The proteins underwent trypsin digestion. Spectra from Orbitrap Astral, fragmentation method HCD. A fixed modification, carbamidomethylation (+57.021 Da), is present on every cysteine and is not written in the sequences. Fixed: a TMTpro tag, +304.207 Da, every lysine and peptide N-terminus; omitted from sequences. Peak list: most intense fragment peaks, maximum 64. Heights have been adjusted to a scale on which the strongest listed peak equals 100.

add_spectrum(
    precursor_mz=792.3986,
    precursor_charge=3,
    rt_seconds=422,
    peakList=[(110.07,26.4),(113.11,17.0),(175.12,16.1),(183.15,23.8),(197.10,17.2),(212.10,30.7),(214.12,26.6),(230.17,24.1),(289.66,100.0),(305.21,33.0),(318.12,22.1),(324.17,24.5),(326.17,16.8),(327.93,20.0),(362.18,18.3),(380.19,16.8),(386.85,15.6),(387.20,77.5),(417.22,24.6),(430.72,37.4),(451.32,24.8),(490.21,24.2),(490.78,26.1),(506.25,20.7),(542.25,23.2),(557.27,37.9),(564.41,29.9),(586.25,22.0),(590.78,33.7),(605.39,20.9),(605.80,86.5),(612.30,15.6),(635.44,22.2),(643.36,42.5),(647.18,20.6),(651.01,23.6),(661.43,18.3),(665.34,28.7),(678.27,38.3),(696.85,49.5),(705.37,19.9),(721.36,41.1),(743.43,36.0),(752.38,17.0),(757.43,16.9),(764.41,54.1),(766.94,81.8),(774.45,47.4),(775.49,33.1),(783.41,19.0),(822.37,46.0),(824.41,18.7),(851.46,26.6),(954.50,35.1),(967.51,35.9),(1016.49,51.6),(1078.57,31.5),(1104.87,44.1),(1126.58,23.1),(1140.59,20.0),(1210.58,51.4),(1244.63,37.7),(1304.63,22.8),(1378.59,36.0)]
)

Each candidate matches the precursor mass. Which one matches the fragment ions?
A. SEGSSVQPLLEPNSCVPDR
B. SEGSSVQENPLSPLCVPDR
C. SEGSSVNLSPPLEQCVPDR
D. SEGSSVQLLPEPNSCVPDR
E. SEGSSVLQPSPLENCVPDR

Best fit: C

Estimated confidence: near certain
Peak identities:
- 605.80: y_10²⁺
- 387.20: y_3
- 1016.49: y_8
- 1210.58: y_10
- 696.85: y_12-H2O²⁺
- 557.27: y_9²⁺
- 1244.63: b_10-H2O
- 305.21: tag ion
- 1078.57: b_8
- 665.34: b_4
- 851.46: b_6
- 752.38: b_5
- 175.12: y_1